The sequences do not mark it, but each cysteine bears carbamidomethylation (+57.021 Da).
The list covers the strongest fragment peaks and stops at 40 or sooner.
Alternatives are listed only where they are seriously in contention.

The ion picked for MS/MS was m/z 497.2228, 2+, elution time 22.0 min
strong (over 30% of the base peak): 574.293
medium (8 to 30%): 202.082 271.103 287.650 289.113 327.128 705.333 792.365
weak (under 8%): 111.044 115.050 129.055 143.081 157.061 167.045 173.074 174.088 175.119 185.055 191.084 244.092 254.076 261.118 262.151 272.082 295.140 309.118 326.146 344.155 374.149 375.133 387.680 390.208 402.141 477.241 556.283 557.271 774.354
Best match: SNSMPSQSR, 0.99
Modified residues: none
Monoisotopic mass: 992.4345 Da
Mass error: -3.5 ppm
Intensity explained: 84%
Source protein: Protein Smaug homolog 2 (SAMD4B, Q5PRF9)
Protein positions: 626-634
Stretches of unproven order: S1-N2
Annotation:
y1 175.119
y2 262.151
y3 390.208
y4 477.241
y5 574.293
y5++ 287.650
y6 705.333
y7 792.365
b2 202.082
b3 289.113
y5-H2O 556.283
y5-NH3 557.271
y7-H2O 774.354
y7-H2O++ 387.680
b2-NH3 185.055
b3-H2O 271.103
b4-H2O 402.141
a2 174.088
a3 261.118

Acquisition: The sample derives from Homo sapiens. Fragmentation type: HCD.